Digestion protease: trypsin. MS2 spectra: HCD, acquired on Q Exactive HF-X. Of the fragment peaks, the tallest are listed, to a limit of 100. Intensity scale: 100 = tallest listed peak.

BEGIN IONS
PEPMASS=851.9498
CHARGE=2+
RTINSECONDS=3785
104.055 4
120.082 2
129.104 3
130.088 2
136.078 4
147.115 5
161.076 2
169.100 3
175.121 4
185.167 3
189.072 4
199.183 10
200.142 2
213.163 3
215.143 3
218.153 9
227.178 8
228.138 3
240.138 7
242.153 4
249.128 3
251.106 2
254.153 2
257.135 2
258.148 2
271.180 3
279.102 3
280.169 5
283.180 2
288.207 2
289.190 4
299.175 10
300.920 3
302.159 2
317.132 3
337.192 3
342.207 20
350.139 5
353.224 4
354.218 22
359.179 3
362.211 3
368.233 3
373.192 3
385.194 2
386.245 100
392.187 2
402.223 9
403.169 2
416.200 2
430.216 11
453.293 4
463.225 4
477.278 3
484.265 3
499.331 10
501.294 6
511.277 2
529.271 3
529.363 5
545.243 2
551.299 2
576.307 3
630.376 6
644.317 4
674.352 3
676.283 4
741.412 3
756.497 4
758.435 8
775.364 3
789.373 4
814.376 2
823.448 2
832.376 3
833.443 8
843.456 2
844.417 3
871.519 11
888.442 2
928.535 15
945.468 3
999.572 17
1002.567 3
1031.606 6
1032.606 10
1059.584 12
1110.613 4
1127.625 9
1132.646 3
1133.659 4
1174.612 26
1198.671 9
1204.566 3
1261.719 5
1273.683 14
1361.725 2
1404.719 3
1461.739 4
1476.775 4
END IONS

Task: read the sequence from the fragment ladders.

Given a precursor m/z of 851.9498 and a charge of 2+, the neutral mass equals 1701.885 Da.

y series, read from the C-terminus, starting from water plus a proton (19.018):
y1 147.115: +128.097 = K
y2 218.153: +71.038 = A
y3 289.190: +71.037 = A
y4 386.245: +97.055 = P
y5 499.331: +113.086 = L/I
y6 630.376: +131.045 = M
y7 758.435: +128.059 = Q
y8 871.519: +113.084 = L/I
y9 1002.567: +131.048 = M
y10 1059.584: +57.017 = G
y11 1174.612: +115.028 = D
y12 1273.683: +99.071 = V
y13 1404.719: +131.036 = M
y14 1461.739: +57.020 = G
Delta mass, final y ion to intact peptide (MH+): 241.15 = a mass that would fit L/I + Q

b series, N-terminal end first, starting from the mass of a proton (1.007):
b ion 242.153: +241.146 = a mass that would fit L/I + Q
b ion 299.175: +57.022 = G
b ion 430.216: +131.041 = M
b ion 644.317: +214.101 = a mass that would fit D + V
b ion 832.376: +188.059 = a mass that would fit G + M
b ion 945.468: +113.092 = L/I
b ion 1204.566: +259.098 = a mass that would fit C(+57.02) + V, or M + Q

Reading, N- to C-terminus: [gap 241.146]GMVDGMLQMLPAAK (unresolved stretches are given as masses). I and L are not distinguished.

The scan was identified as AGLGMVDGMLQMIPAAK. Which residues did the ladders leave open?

- AGL: calculated 241.143, observed 241.146
The whole peptide comes to 1701.862 Da, against 1701.885 measured.

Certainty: near certain, 99%
Ion assignments: 147.115 = y1, 218.153 = y2, 289.190 = y3, 386.245 = y4, 499.331 = y5, 630.376 = y6, 758.435 = y7, 871.519 = y8, 1002.567 = y9, 1059.584 = y10, 1174.612 = y11, 1273.683 = y12, 1404.719 = y13, 1461.739 = y14, 242.153 = b3, 299.175 = b4, 430.216 = b5, 644.317 = b7, 832.376 = b9, 945.468 = b10, 1204.566 = b12, 129.104 = y1-H2O, 130.088 = y1-NH3, 200.142 = y2-H2O, 271.180 = y3-H2O, 368.233 = y4-H2O, 741.412 = y7-NH3, 511.277 = b6-H2O, 814.376 = b9-H2O, 402.223 = a5, 161.076 = GM-CO internal, 169.100 = PA internal, 189.072 = GM internal, 228.138 = GLG internal, 240.138 = PAA internal, 302.159 = LGM internal, 353.224 = IPAA internal, 359.179 = GLGM internal, 373.192 = MLQ internal, 403.169 = GMVD internal, 104.055 = M immonium
Looks chimeric with: LLDYAQAGDNIGALLR (2+, m/z 851.97): 175.121 = y1, 227.178 = b2, 288.207 = y2, 342.207 = b3, 576.307 = b5, 928.535 = y9, 999.572 = y10, 1127.625 = y11, 1198.671 = y12